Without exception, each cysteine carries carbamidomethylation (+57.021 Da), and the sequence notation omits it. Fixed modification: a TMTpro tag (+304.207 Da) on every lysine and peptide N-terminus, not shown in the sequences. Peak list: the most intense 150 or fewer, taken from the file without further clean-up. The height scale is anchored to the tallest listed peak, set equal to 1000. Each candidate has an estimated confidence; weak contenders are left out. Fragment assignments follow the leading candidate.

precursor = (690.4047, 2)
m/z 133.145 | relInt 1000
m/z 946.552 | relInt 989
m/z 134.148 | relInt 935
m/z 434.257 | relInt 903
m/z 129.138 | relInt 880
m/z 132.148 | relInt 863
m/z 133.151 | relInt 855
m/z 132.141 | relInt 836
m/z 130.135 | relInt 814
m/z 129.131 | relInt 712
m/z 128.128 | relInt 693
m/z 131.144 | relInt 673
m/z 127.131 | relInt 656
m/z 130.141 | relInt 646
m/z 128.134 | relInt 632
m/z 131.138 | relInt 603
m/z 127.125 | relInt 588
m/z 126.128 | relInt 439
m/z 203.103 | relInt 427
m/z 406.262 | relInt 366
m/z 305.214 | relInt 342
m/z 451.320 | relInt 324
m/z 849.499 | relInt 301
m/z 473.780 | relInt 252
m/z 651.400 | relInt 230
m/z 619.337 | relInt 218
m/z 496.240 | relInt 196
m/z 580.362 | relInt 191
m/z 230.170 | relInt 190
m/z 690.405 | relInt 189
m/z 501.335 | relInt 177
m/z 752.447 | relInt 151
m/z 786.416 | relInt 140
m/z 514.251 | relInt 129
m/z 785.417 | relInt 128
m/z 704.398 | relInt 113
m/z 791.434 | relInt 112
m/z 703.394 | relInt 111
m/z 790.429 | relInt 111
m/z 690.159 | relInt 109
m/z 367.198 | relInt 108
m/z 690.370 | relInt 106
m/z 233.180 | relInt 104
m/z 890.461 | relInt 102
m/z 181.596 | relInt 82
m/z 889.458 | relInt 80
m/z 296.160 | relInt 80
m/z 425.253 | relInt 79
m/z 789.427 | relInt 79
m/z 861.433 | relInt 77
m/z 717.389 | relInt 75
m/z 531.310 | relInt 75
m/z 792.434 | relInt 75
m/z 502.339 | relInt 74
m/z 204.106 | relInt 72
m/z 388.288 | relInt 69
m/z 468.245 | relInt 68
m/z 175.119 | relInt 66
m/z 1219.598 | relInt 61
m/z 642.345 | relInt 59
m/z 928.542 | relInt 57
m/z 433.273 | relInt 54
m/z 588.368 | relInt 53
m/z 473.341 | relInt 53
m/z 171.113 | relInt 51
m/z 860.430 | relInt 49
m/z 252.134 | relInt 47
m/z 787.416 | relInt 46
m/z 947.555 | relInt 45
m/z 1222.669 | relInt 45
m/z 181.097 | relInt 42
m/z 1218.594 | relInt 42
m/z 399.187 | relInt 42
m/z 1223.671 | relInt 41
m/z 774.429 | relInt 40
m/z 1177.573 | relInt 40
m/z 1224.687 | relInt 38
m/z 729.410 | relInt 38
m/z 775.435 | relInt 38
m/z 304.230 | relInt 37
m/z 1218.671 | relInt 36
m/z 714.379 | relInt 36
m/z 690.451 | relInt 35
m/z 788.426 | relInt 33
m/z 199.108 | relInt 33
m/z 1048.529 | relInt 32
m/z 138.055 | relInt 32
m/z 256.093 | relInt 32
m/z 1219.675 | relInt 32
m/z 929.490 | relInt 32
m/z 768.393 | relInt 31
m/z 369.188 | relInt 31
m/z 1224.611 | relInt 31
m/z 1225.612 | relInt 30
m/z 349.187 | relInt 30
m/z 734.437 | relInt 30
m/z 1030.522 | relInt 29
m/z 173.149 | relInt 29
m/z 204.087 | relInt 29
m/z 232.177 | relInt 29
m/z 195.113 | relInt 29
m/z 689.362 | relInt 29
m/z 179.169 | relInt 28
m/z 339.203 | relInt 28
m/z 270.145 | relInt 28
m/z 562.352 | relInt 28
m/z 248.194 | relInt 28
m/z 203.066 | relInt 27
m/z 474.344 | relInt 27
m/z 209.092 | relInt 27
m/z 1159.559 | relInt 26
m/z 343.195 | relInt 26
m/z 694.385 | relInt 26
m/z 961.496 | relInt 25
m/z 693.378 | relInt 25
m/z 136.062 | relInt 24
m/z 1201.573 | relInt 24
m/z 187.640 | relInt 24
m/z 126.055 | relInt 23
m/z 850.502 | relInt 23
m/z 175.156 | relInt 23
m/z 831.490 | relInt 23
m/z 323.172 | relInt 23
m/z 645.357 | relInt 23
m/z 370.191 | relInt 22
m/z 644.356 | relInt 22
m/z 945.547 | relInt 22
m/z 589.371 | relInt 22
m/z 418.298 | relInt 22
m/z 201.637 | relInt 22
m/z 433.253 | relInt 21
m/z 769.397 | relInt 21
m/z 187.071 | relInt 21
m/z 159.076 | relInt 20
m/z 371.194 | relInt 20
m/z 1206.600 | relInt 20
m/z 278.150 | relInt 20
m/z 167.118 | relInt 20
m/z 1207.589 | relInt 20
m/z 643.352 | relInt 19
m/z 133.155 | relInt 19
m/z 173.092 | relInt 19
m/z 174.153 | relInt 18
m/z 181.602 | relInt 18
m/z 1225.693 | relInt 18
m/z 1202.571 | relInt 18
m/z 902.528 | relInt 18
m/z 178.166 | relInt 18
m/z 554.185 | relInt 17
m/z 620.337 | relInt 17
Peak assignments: 451.320 [y1 +K]; 580.362 [y2 +E]; 651.400 [y3 +A]; 752.447 [y4 +T]; 849.499 [y5 +P]; 425.253 [y5 2+]; 946.552 [y6 +P]; 473.780 [y6 2+]; 434.257 [b1 +E]; 531.310 [b2 +P]; 729.410 [b4 +PT]; 929.490 [b6 +AE]; 562.352 [y2-H2O]; 734.437 [y4-H2O]; 831.490 [y5-H2O]; 928.542 [y6-H2O]; 406.262 [a1]; 690.405 [prec 2+]; 167.118 [internal-PP-CO]; 171.113 [internal-PT-CO]; 173.092 [internal-TA]; 181.097 [internal-PT-H2O]; 195.113 [internal-PP]; 199.108 [internal-PT]; 252.134 [internal-PTA-H2O]; 270.145 [internal-PTA]; 278.150 [internal-PPT-H2O]; 296.160 [internal-PPT]; 367.198 [internal-PPTA]; 399.187 [internal-PTAE]; 496.240 [internal-PPTAE]; 305.214 [cleaved tag]; 126.128 [tag reporter]; 127.125 [tag reporter]; 127.131 [tag reporter]; 128.128 [tag reporter]; 128.134 [tag reporter]; 129.131 [tag reporter]; 129.138 [tag reporter]; 130.135 [tag reporter]; 130.141 [tag reporter]; 131.138 [tag reporter]; 131.144 [tag reporter]; 132.141 [tag reporter]; 132.148 [tag reporter]; 133.145 [tag reporter]; 133.151 [tag reporter]; 133.155 [tag reporter]; 134.148 [tag reporter]; 850.502 [y5 isotope]; 947.555 [y6 isotope]
Rank 1: EPPTAEK
Reliability: 99%
Chemical formula: C49[13C]14H104N10[15N]4O19; Share of listed intensity explained: 77%; Bond coverage: 6 of 6

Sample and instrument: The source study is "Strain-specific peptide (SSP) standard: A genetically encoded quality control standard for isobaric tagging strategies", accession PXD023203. The sample material stems from Mus musculus. Proteolytic enzyme: trypsin. Acquired on Orbitrap Eclipse with HCD.